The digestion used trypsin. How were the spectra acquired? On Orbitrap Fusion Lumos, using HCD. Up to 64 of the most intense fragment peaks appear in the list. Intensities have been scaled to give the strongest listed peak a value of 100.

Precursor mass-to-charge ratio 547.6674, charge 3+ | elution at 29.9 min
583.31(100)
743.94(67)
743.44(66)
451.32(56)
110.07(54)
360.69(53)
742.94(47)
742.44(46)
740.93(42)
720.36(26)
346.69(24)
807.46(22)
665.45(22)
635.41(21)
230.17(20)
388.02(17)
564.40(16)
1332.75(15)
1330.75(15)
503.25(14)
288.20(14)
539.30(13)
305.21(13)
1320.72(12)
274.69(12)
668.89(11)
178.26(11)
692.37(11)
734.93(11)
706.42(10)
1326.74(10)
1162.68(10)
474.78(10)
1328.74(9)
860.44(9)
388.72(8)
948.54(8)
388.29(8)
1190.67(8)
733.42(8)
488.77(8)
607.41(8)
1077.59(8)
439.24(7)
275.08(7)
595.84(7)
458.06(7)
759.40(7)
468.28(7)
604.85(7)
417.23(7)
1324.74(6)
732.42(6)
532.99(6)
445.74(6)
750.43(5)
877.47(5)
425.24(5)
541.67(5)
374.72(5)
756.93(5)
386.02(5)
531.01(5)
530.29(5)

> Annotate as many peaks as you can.
- 305.21: intact tag
- 388.72: b4^2+
- 439.24: b5^2+
- 451.32: y1
- 488.77: b6^2+
- 530.29: b7-H2O^2+
- 539.30: b7^2+
- 564.40: y2
- 595.84: b8^2+
- 665.45: y3
- 759.40: b4-NH3
- 860.44: b5-NH3
- 877.47: b5
- 1077.59: b7
- 1162.68: a8
- 1190.67: b8

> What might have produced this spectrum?
1. [TMTpro]-REGETVTLK[TMTpro] - 99%